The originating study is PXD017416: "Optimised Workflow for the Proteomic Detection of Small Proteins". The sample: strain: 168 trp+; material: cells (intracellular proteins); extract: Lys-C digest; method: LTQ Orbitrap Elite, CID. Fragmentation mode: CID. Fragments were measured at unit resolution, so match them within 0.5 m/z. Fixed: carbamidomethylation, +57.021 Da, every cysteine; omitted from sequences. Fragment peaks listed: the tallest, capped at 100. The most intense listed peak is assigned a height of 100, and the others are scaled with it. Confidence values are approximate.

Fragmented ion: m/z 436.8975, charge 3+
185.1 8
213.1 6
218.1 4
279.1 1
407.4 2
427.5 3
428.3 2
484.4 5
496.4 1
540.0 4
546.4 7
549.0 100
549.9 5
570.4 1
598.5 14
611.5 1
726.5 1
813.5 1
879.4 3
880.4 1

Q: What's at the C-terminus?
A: Lysine (K)

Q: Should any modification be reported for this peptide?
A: No.

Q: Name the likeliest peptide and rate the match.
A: LVESREVYDAK
Confidence in the match: very high, 99%
Alternative assignments: -

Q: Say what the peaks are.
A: 549.0 [y9++] | 598.5 [y10++] | 185.1 [a2+] | 546.4 [b9++] | 213.1 [b2+] | 484.4 [y8++] | 218.1 [y2+] | 540.0 [y9-H2O++] | 813.5 [b7+]

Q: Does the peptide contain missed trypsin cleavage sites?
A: Missed sites: 1, after R5.